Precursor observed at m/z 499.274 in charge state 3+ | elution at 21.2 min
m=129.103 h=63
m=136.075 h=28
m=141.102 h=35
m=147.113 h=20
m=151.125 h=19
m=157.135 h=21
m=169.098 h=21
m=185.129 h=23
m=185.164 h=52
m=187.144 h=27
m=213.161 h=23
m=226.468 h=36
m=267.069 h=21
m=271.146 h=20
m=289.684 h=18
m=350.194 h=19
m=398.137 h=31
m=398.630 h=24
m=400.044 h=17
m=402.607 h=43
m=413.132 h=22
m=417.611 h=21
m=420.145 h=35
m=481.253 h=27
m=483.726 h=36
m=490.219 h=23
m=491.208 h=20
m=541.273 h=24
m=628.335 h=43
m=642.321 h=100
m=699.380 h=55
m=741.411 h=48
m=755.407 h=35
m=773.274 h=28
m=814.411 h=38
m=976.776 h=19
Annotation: y6+ 642.321 | y1-H2O+ 129.103 | b7+ 741.411 | b6+ 628.335 | y7+ 755.407 | y5+ 541.273 | y1+ 147.113
Assignment: KEEVAAIITAEHGK
Confidence: probable
Mods: none
Molecular formula: C65H110N18O22
Calculated monoisotopic mass: 1494.8042 Da
Intensity explained: 29%
Cleavages seen: 5 of 13
Neutral mass: 1494.800 Da
Order not shown by the fragments: K1-A6, A10-G13

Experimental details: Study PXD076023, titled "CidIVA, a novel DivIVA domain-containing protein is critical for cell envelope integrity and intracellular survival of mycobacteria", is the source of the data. Experimental condition: organism: Mycobacterium smegmatis; material: cell lysate immunoprecipitate; treatment: anti-FLAG pull-down; time: 12 h growth. Protease used: trypsin. Tandem mass spectra were obtained on orbitrap by means of HCD fragmentation.